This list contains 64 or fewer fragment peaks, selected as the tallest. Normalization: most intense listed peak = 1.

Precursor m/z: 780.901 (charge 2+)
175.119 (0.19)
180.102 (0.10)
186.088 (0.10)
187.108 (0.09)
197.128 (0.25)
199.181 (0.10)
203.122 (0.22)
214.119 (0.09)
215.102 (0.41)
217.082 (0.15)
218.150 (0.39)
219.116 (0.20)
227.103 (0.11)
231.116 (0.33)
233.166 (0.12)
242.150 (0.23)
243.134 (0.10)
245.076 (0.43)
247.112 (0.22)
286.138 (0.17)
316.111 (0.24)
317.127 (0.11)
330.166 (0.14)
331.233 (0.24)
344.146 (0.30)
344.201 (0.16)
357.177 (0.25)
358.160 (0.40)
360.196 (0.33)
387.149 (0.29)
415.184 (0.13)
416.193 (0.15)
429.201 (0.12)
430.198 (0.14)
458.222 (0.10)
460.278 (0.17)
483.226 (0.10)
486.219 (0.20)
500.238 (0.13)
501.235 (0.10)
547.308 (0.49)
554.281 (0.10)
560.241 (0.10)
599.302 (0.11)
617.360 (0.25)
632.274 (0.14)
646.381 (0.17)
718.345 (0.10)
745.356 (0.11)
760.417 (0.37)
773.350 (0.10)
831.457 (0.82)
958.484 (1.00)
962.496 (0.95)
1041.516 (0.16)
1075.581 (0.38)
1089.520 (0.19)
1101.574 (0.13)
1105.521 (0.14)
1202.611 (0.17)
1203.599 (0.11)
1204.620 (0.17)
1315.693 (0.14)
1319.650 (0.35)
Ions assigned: y2 at 218.150, y3 at 331.233, y4 at 460.278, y5 at 547.308, y6 at 646.381, y7 at 760.417, y8 at 831.457, y9 at 962.496, y10 at 1075.581, y11 at 1204.620, y12 at 1319.650, b3 at 242.150, b4 at 357.177, b5 at 486.219, b6 at 599.302, a5 at 458.222, int. AVD at 286.138, int. MAN at 317.127, int. SEI at 330.166, int. VDE at 344.146, int. DEL at 358.160, int. AVDE at 415.184, int. MANV at 416.193
Peptide: AAVDELMANVSEIAK
Match confidence: confident
Other possibilities: none in contention
Mods: none | Molecular formula: C66H113N17O24S | Cleavages seen: 11 of 14 | From protein: Chaperone protein HscA homolog (hscA, Q1LPL1) | Position in protein: 564-578 | Organism: Cupriavidus metallidurans | Observed mass: 1559.787 Da | Stretches of unproven order: A1-V3, A14-K15

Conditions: The biological source of the sample is Cupriavidus metallidurans CH34. Conditions of this sample: medium: Tris-buffered mineral salt medium with sodium gluconate. The proteins underwent trypsin digestion. MS2 spectra: HCD, acquired on Orbitrap Exploris 480.